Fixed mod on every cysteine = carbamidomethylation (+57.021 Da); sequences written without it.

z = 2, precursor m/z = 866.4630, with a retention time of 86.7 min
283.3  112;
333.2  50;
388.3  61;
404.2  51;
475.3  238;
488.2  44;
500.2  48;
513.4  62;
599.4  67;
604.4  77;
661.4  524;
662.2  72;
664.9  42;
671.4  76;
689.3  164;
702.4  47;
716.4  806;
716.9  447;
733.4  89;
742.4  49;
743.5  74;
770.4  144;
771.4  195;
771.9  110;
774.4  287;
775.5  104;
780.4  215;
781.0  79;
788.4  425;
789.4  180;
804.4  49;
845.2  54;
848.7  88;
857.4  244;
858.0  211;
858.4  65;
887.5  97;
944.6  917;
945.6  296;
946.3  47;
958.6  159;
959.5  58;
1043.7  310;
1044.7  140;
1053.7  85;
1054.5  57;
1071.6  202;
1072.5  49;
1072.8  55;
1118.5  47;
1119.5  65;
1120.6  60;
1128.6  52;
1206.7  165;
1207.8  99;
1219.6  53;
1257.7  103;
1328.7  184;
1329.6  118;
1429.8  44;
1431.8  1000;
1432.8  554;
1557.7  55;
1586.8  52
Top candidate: ATQPQYVGLLGESIQK (firm, 99%)
Mods: none
Elemental formula: C77H126N20O25
Precursor error: -5.1 ppm
Backbone bonds with an ion: 11 of 15
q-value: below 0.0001
Species: Prymnesium parvum
Neutral mass: 1730.911 Da
Stretches of unproven order: A1-T2, P4-Q5, I14-K16
Peak annotations:
283.3  112 = b3-H2O;
333.2  50 = none;
388.3  61 = y3;
404.2  51 = none;
475.3  238 = y4;
488.2  44 = none;
500.2  48 = none;
513.4  62 = y10-H2O(2+);
599.4  67 = none;
604.4  77 = y5;
661.4  524 = y6;
662.2  72 = none;
664.9  42 = none;
671.4  76 = b6-H2O;
689.3  164 = b6;
702.4  47 = none;
716.4  806 = y13(2+);
716.9  447 = none;
733.4  89 = none;
742.4  49 = none;
743.5  74 = none;
770.4  144 = b7-H2O;
771.4  195 = b7-NH3;
771.9  110 = none;
774.4  287 = y7;
775.5  104 = y7 13C;
780.4  215 = y14(2+);
781.0  79 = none;
788.4  425 = b7;
789.4  180 = b7 13C;
804.4  49 = none;
845.2  54 = none;
848.7  88 = none;
857.4  244 = precursor-H2O(2+);
858.0  211 = none;
858.4  65 = none;
887.5  97 = y8;
944.6  917 = y9;
945.6  296 = y9 13C;
946.3  47 = none;
958.6  159 = b9;
959.5  58 = b9 13C;
1043.7  310 = y10;
1044.7  140 = y10 13C;
1053.7  85 = b10-H2O;
1054.5  57 = none;
1071.6  202 = b10;
1072.5  49 = b10 13C;
1072.8  55 = none;
1118.5  47 = none;
1119.5  65 = none;
1120.6  60 = none;
1128.6  52 = b11;
1206.7  165 = y11;
1207.8  99 = y11 13C;
1219.6  53 = none;
1257.7  103 = b12;
1328.7  184 = none;
1329.6  118 = none;
1429.8  44 = a14;
1431.8  1000 = y13;
1432.8  554 = y13 13C;
1557.7  55 = none;
1586.8  52 = none

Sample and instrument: The sample is from Prymnesium parvum. The enzyme used for digestion was trypsin. MS2 spectra: CID, acquired on Orbitrap Fusion. Fragment masses are of low resolution, good to about 0.5 m/z.